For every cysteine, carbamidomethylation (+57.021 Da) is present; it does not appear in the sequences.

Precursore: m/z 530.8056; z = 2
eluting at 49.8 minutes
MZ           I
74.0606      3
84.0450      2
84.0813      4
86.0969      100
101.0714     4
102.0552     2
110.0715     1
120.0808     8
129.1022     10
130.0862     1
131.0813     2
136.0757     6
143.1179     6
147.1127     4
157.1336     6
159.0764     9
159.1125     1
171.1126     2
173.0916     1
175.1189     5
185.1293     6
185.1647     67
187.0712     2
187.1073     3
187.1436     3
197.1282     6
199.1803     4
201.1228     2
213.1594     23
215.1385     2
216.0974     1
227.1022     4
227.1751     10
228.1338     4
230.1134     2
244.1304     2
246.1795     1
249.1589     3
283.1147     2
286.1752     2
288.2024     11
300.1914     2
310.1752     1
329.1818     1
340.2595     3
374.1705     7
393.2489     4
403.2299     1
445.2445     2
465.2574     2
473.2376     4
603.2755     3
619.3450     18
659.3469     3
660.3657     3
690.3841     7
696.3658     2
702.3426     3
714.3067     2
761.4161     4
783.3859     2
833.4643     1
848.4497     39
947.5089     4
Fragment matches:
mz,ion
147.1127,y(1) +K
246.1795,y(2) +V
393.2489,y(3) +F
619.3450,y(5) +PE
310.1752,y(5)++
690.3841,y(6) +A
761.4161,y(7) +A
848.4497,y(8) +S
947.5089,y(9) +V
213.1594,b(2) +IV
300.1914,b(3) +S
129.1022,y(1)-H2O
130.0862,y(1)-NH3
465.2574,y(9)-H2O++
185.1647,a(2)
131.0813,int. SA-CO
159.0764,int. SA
159.1125,int. VS-CO
187.1073,int. VS
227.1022,int. PE
230.1134,int. SAA
329.1818,int. VSAA
374.1705,int. PEF
473.2376,int. PEFV
84.0450,imm E-H2O
84.0813,imm K-NH3
86.0969,imm L/I
102.0552,imm E
120.0808,imm F
First choice: IVSAAPEFVK
Estimated probability: 99%
Modified residues: none | Chemical formula: C50H81N11O14 | Calculated mass: 1059.5964 Da | Mass error: +0.2 ppm | Bonds covered: 8 of 9 | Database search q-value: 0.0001 | Protein: Pyruvate-flavodoxin oxidoreductase (GL50803_0017063, A8B852) | Taxon: Giardia intestinalis

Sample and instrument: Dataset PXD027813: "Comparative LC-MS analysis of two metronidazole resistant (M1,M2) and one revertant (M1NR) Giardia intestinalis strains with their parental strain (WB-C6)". The analysed material came from Giardia lamblia ATCC 50803. Experimental condition: material: trophozoite cells; medium: TYI-S-33; strain: WB-C6; genotype: parental, metronidazole sensitive. The protease used was trypsin. Fragmentation: HCD; instrument: Q Exactive Plus.